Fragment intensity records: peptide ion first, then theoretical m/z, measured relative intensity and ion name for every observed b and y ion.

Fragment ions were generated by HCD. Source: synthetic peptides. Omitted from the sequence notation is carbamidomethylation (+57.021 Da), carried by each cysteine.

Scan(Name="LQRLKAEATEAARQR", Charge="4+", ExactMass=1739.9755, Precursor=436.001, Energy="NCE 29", ions=[(910.547,2,"b8"),(839.510,4,"b7"),(730.395,3,"y6"),(719.910,3,"b13^2"),(710.467,15,"b6"),(672.373,20,"y12^2"),(639.430,120,"b5"),(615.831,39,"y11^2"),(606.341,6,"b11^2"),(601.353,5,"y5"),(570.822,29,"b10^2"),(551.784,747,"y10^2"),(543.304,886,"y14^3"),(522.962,18,"b14^3"),(516.265,628,"y9^2"),(511.335,81,"b4"),(506.301,21,"b9^2"),(500.618,284,"y13^3"),(480.276,21,"b13^3"),(459.279,6,"y3"),(455.777,41,"b8^2"),(451.744,999,"y8^2"),(448.585,16,"y12^3"),(428.242,6,"b12^3"),(420.259,118,"b7^2"),(416.225,366,"y7^2"),(410.890,61,"y11^3"),(398.251,111,"b3"),(380.884,3,"b10^3"),(368.191,48,"y10^3"),(365.701,95,"y6^2"),(355.737,418,"b6^2"),(320.219,226,"b5^2"),(304.187,5,"b8^3"),(303.178,39,"y2"),(301.498,7,"y8^3"),(301.180,440,"y5^2"),(277.819,22,"y7^3"),(265.662,18,"y4^2"),(256.171,12,"b4^2"),(242.150,59,"b2"),(230.143,7,"y3^2"),(201.122,4,"y5^3"),(199.629,33,"b3^2"),(175.119,118,"y1")])

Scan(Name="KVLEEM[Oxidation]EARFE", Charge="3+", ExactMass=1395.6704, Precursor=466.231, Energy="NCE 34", ions=[(1056.430,6,"y8"),(927.388,14,"y7"),(875.418,29,"b7"),(798.345,60,"y6"),(746.375,39,"b6"),(651.310,862,"y5"),(599.340,312,"b5"),(551.782,46,"b9^2"),(522.267,999,"y4"),(470.297,176,"b4"),(464.197,104,"y7^2"),(451.230,413,"y3"),(438.213,9,"b7^2"),(399.676,57,"y6^2"),(373.691,17,"b6^2"),(341.255,222,"b3"),(300.174,17,"b5^2"),(295.129,172,"y2"),(235.652,5,"b4^2"),(228.171,113,"b2"),(226.119,27,"y3^2"),(148.060,650,"y1")])

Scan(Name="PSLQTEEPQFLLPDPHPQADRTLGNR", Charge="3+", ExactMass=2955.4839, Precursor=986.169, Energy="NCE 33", ions=[(1430.223,6,"y25^2"),(1386.707,6,"y24^2"),(1383.715,3,"b12"),(1361.703,76,"y12"),(1330.165,11,"y23^2"),(1270.631,6,"b11"),(1266.135,36,"y22^2"),(1215.612,19,"y21^2"),(1157.547,5,"b10"),(1151.090,24,"y20^2"),(1127.592,13,"y10"),(1086.569,138,"y19^2"),(1038.043,7,"y18^2"),(1030.539,3,"y9"),(1010.479,6,"b9"),(974.013,18,"y17^2"),(900.479,19,"y16^2"),(882.420,3,"b8"),(843.937,29,"y15^2"),(787.395,64,"y14^2"),(785.368,33,"b7"),(716.416,45,"y6"),(681.355,999,"y12^2"),(656.325,19,"b6"),(632.829,18,"y11^2"),(564.299,78,"y10^2"),(560.315,18,"y5"),(527.282,15,"b5"),(459.267,9,"y4"),(451.744,3,"y8^2"),(426.235,77,"b4"),(416.225,2,"y7^2"),(358.712,14,"y6^2"),(346.183,6,"y3"),(298.176,45,"b3"),(289.162,4,"y2"),(185.092,86,"b2"),(175.119,26,"y1")])